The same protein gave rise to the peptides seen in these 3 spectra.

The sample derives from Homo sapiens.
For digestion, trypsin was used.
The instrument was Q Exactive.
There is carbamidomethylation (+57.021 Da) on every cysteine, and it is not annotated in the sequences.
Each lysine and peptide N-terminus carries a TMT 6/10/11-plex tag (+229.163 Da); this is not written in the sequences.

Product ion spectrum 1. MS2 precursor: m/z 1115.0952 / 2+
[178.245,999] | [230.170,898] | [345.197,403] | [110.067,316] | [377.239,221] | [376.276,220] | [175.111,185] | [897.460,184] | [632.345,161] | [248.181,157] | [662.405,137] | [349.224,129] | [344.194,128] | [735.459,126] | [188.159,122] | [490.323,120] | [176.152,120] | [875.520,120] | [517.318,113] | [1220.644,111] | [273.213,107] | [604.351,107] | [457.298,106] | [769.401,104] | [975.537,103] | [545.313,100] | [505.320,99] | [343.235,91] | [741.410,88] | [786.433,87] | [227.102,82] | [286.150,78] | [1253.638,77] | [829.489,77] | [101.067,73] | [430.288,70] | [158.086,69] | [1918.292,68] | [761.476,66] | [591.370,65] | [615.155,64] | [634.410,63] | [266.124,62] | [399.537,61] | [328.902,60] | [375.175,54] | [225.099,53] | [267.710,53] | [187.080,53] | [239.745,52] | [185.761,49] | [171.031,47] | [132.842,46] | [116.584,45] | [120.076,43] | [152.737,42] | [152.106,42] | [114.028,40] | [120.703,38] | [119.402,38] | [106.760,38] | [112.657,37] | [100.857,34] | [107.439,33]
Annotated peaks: 829.489 [y7+]; 345.197 [b1+ +D]; 545.313 [b3+ +LS]; 632.345 [b4+ +S]; 769.401 [b5+ +H]; 897.460 [b6+ +Q]; 1253.638 [b9+ +LNE]; 286.150 [y2-NH3+]; 430.288 [a2+]; 604.351 [a4+]; 741.410 [a5+]; 230.170 [intact tag]
Call: DLSSHQLNEFLAQTLQR (confidence 0.99)

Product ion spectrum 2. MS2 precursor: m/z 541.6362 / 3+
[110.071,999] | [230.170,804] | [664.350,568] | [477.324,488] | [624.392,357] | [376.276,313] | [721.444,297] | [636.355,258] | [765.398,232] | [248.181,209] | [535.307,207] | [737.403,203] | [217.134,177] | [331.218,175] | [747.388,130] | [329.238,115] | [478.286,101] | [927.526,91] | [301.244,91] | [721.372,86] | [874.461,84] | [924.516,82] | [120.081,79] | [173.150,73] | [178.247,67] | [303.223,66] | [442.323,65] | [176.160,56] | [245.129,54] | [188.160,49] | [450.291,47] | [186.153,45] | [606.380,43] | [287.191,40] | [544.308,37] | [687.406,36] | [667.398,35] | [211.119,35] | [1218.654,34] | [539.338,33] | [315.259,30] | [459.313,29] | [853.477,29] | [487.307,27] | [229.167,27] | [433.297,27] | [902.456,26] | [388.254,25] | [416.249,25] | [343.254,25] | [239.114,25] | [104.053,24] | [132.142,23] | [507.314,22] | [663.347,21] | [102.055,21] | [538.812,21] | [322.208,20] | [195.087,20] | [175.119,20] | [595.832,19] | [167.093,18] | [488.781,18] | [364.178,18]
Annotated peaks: 376.276 [y1+ +K]; 477.324 [y2+ +T]; 624.392 [y3+ +F]; 721.444 [y4+ +P]; 331.218 [b1+ +T]; 478.286 [b2+ +F]; 535.307 [b3+ +G]; 664.350 [b4+ +E]; 765.398 [b5+ +T]; 902.456 [b6+ +H]; 459.313 [y2-H2O+]; 606.380 [y3-H2O+]; 747.388 [b5-H2O+]; 303.223 [a1+]; 450.291 [a2+]; 507.314 [a3+]; 636.355 [a4+]; 737.403 [a5+]; 874.461 [a6+]; 211.119 [internal TH-CO]; 217.134 [internal PF-CO]; 239.114 [internal TH]; 245.129 [internal PF]; 102.055 [immonium E]; 110.071 [immonium H]; 120.081 [immonium F]; 230.170 [intact tag]
Call: TFGETHPFTK (confidence 0.99)

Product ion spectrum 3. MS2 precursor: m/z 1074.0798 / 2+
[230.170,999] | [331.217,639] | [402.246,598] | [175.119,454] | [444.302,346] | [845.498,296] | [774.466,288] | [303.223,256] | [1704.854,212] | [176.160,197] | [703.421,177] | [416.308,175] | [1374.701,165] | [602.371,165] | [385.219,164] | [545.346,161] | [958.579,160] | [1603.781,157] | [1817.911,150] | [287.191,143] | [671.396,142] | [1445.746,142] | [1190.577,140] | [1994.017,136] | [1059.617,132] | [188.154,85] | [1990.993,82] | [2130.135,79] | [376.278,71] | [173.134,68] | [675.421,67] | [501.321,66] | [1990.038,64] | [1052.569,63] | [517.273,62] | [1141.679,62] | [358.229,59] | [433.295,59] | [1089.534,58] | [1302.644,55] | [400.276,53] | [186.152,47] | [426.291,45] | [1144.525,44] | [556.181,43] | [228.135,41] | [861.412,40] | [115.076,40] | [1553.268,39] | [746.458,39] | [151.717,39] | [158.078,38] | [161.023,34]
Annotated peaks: 175.119 [y1+ +R]; 402.246 [y3+ +NL]; 517.273 [y4+ +D]; 861.412 [y7+ +SQE]; 1302.644 [y11+]; 331.217 [b1+ +T]; 444.302 [b2+ +L]; 545.346 [b3+ +T]; 602.371 [b4+ +G]; 703.421 [b5+ +T]; 774.466 [b6+ +A]; 845.498 [b7+ +A]; 958.579 [b8+ +L]; 1059.617 [b9+ +T]; 385.219 [y3-NH3+]; 426.291 [b2-H2O+]; 303.223 [a1+]; 416.308 [a2+]; 675.421 [a5+]; 746.458 [a6+]; 228.135 [internal VQ]; 230.170 [intact tag]
Call: TLTGTAALTVQSQEDNLR (confidence 0.99)

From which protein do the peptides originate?
Leukotriene A-4 hydrolase (LTA4H, P09960).

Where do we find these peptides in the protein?
TLTGTAALTVQSQEDNLR (34-51), TFGETHPFTK (356-365), DLSSHQLNEFLAQTLQR (494-510).

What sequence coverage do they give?
Coverage 7% (45/611 residues).